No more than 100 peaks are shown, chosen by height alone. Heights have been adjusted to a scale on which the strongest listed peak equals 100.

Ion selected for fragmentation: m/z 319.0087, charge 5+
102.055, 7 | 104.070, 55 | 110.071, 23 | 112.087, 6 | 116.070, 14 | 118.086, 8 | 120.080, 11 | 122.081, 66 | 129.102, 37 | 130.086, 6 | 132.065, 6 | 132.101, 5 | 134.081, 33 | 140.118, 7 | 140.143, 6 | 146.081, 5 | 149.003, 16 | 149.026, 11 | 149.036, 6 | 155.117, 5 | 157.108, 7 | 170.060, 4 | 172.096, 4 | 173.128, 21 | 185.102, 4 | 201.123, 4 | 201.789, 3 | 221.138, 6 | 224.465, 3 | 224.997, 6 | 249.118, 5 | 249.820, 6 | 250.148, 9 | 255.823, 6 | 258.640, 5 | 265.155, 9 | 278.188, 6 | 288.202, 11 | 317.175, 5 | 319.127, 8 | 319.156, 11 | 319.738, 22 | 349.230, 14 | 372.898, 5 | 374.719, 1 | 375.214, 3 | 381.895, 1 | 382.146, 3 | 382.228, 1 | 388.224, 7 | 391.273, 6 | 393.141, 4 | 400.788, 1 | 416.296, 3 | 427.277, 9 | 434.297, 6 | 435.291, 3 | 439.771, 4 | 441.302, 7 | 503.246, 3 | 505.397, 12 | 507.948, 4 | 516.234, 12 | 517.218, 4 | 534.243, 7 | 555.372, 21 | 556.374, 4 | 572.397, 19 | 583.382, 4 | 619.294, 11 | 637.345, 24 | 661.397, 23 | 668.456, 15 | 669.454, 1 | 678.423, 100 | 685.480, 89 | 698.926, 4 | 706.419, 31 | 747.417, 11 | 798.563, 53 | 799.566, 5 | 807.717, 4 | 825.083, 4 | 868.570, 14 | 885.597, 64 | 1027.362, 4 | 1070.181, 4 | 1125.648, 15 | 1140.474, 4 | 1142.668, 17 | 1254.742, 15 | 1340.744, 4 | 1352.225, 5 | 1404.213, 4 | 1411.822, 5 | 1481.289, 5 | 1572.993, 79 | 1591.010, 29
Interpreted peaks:
288.202 y2
572.397 y4
685.480 y5
798.563 y6
885.597 y7
157.108 b2++
441.302 b3
706.419 b5
265.155 b6+++
427.277 y3-NH3
555.372 y4-NH3
278.188 y4-NH3++
668.456 y5-NH3
391.273 y6-NH3++
868.570 y7-NH3
434.297 y7-H2O++
388.224 b6-H2O++
678.423 a5
1591.010 prec
110.071 H immonium
112.087 R-NH3 immonium
556.374 y4-NH3 13C
669.454 y5-NH3 13C
799.566 y6 13C
Interpretation: RRKQHSLLKRLR
Conf.: high
Mass error: +0.3 ppm; Explained intensity: 41%; Backbone bonds with an ion: 7 of 11; Protein match: Small ribosomal subunit protein uS19 (RPS15, Q56K10); Position in protein: 50-61; Residues whose order the peaks leave open: Q4-H5, K9-R10, L11-R12

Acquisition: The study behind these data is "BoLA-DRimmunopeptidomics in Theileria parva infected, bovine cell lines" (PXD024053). organism=Bos taurus. The peptides under study were measured in the absence of a protease digestion step.